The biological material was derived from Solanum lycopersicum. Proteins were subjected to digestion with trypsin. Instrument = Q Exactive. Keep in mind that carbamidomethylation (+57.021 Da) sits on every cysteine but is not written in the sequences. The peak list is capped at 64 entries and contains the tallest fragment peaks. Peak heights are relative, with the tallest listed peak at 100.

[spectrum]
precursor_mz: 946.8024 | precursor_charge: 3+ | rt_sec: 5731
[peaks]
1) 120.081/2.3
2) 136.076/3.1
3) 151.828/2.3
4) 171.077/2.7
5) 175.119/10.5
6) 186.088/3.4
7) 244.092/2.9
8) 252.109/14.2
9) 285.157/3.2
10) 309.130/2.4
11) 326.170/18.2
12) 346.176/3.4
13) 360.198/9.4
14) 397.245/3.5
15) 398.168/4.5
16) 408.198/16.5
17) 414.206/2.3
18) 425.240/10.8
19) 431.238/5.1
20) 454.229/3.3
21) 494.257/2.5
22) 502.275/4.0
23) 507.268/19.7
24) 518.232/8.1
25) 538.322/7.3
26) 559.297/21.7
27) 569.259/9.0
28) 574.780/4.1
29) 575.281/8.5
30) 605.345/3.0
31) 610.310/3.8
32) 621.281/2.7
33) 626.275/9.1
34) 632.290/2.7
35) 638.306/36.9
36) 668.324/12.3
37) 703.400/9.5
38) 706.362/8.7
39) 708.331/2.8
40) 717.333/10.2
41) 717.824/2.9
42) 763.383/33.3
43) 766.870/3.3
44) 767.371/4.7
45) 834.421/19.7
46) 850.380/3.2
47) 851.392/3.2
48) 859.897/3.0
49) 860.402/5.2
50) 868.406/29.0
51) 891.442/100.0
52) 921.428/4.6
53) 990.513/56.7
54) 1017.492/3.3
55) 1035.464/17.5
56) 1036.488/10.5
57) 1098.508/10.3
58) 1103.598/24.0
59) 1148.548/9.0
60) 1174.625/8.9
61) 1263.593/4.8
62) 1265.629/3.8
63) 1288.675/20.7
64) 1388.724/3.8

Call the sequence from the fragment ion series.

Precursor m/z = 946.8024, charge = 3+, neutral mass = 2837.385 Da.

We read the y series from the C-terminus, starting from water plus a proton (19.018):
y1 175.119: +156.101 = R
y3 360.198: +185.079 = a gap that could be A + N, or G + Q
y4 431.238: +71.040 = A
y5 502.275: +71.037 = A
y6 559.297: +57.022 = G
y7 706.362: +147.065 = F
y8 763.383: +57.021 = G
y9 834.421: +71.038 = A
y10 891.442: +57.021 = G
y11 990.513: +99.071 = V
y12 1103.598: +113.085 = L/I
y13 1174.625: +71.027 = A
y14 1288.675: +114.050 = N
What remains between the final y ion and the whole peptide (MH+)? 1549.72 = a gap, not read here

b series, read from the N-terminus, starting from a proton (1.007):
b2 252.109: +251.102 = a gap that could be H + N
b3 309.130: +57.021 = G
b4 408.198: +99.068 = V
b5 507.268: +99.070 = V
b6 638.306: +131.038 = M
b8 850.380: +212.074 = a gap that could be D + P
b9 921.428: +71.048 = A
b10 1035.464: +114.036 = N
b11 1148.548: +113.084 = L/I
b12 1263.593: +115.045 = D

Across the two ladders, b 1263.593 to the complement of y 1288.675: 287.13 = a gap that could be M + R, or T + W

What the steps support is <gap 251.102>GVVM<gap 212.074>ANLD<gap 287.13>NALVGAGFGAA<gap 185.079>R; they leave the rest open. L stands for leucine or isoleucine, which have the same mass.

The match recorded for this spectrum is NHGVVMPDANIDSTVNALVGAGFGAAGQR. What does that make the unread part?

251.102 Da is NH, whose residues add up to 251.102.
212.074 Da is PD, whose residues add up to 212.080.
287.13 Da is STV, whose residues add up to 287.148.
185.079 Da is GQ, whose residues add up to 185.080.
Whole peptide: calculated 2837.388 Da, measured 2837.385.

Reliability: confident, 99%
Labelled peaks: 120.08 imm F; 175.12 y1; 186.09 int. AN; 252.11 b2; 285.16 int. VNA; 309.13 b3; 360.20 y3; 398.17 int. PDAN; 408.20 b4; 414.21 y4-NH3; 431.24 y4; 502.28 y5; 507.27 b5; 518.23 b10^2; 559.30 y6; 574.78 b11^2; 610.31 a6; 621.28 b6-NH3; 626.28 int. PDANID; 632.29 b12^2; 638.31 b6; 706.36 y7; 717.33 b14-H2O^2; 717.82 b14-NH3^2; 763.38 y8; 766.87 b15-H2O^2; 767.37 b15-H2O^2 isotope; 834.42 y9; 850.38 b8; 859.90 b17-NH3^2; 860.40 b17-NH3^2 isotope; 868.41 b17^2; 891.44 y10; 921.43 b9; 990.51 y11; 1035.46 b10; 1103.60 y12; 1148.55 b11; 1174.63 y13; 1263.59 b12; 1265.63 y26^2; 1288.68 y14